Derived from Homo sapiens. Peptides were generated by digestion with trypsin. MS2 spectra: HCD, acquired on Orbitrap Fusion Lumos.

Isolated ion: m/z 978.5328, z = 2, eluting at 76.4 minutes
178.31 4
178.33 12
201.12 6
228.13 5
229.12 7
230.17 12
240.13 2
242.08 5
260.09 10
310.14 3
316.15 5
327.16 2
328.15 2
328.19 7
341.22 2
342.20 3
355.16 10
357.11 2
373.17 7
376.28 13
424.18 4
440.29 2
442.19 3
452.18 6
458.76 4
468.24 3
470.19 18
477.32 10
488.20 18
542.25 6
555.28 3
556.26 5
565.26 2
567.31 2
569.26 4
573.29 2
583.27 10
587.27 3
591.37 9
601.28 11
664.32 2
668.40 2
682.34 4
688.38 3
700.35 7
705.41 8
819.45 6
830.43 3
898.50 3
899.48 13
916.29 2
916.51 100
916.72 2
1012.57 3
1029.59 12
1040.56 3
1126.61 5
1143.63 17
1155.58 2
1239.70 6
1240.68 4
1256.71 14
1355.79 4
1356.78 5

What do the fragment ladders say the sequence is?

Precursor m/z 978.5328 at 2+ works out to 1955.051 Da neutral mass.

y ladder (C-terminus first), start = water + proton (19.018):
y1 376.28: +357.26 = K(+229.16)
y2 477.32: +101.04 = T
y3 591.37: +114.05 = N
y4 705.41: +114.04 = N
y5 819.45: +114.04 = N
y6 916.51: +97.06 = P
y7 1029.59: +113.08 = L/I
y8 1143.63: +114.04 = N
y9 1256.71: +113.08 = L/I
y10 1355.79: +99.08 = V
Interval from the last y ion to the full peptide (MH+): 600.27 = unidentified residues

In the b series, reading runs from the N-terminus and begins at a proton (1.007):
b 260.09: +259.08 = a gap that fits C(+57.02) + V, or M + Q (order open)
b 373.17: +113.08 = L/I
b 488.20: +115.03 = D
b 601.28: +113.08 = L/I
b 700.35: +99.07 = V
b 1040.56: +340.21 = unidentified residues

Putting the steps together: {259.08}LDLVLNLPNNNTK[TMT6plex]. This is not a full sequence. L = Leu or Ile.

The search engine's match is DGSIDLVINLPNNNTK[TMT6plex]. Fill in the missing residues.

DGS accounts for the 259.08 gap (calc. 259.080).
Whole peptide: calculated 1955.053 Da, measured 1955.051.

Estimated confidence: 99%
Peaks accounted for: 376.28 -> y1+ | 477.32 -> y2+ | 591.37 -> y3+ | 705.41 -> y4+ | 819.45 -> y5+ | 916.51 -> y6+ | 1029.59 -> y7+ | 1143.63 -> y8+ | 1256.71 -> y9+ | 1355.79 -> y10+ | 260.09 -> b3+ | 373.17 -> b4+ | 488.20 -> b5+ | 601.28 -> b6+ | 700.35 -> b7+ | 1040.56 -> b10+ | 688.38 -> y4-NH3+ | 898.50 -> y6-H2O+ | 899.48 -> y6-NH3+ | 1012.57 -> y7-NH3+ | 1126.61 -> y8-NH3+ | 1239.70 -> y9-NH3+ | 242.08 -> b3-H2O+ | 355.16 -> b4-H2O+ | 470.19 -> b5-H2O+ | 583.27 -> b6-H2O+ | 682.34 -> b7-H2O+ | 573.29 -> a6+ | 201.12 -> internal SI | 228.13 -> internal IN | 229.12 -> internal ID | 316.15 -> internal SID | 328.19 -> internal DLV | 341.22 -> internal INL | 342.20 -> internal IDL | 440.29 -> internal LVIN | 230.17 -> cleaved tag